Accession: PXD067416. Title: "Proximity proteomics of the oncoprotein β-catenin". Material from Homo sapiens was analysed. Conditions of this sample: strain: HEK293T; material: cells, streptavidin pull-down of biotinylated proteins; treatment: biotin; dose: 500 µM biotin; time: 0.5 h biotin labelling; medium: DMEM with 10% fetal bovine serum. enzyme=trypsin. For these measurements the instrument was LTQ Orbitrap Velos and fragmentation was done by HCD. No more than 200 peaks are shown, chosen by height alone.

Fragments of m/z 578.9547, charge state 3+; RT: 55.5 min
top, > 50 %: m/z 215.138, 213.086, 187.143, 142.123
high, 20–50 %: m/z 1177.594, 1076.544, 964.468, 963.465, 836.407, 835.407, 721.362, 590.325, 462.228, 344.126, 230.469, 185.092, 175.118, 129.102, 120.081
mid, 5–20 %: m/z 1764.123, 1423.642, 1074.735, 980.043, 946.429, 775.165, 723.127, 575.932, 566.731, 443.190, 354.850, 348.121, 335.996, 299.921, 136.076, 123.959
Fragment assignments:
m/z 175.118: y1
m/z 462.228: y4
m/z 590.325: y5
m/z 721.362: y6
m/z 835.407: y7
m/z 963.465: y8
m/z 1076.544: y9
m/z 1177.594: y10
m/z 215.138: b2
m/z 946.429: y8-NH3
m/z 187.143: a2
m/z 185.092: int(PD-CO)
m/z 213.086: int(PD)
m/z 344.126: int(PDM)
m/z 348.121: int(DMT)
m/z 836.407: y7 13C
m/z 964.468: y8 13C
Best match: ITPDMTLQNMKGTER, 99%
Calculated monoisotopic mass: 1733.8440 Da; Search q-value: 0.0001; Protein match: E3 SUMO-protein ligase RanBP2 (RANBP2, P49792); Species: Homo sapiens; Neutral mass: 1733.842 Da; Stretches of unproven order: I1-T2, P3-M5, G12-E14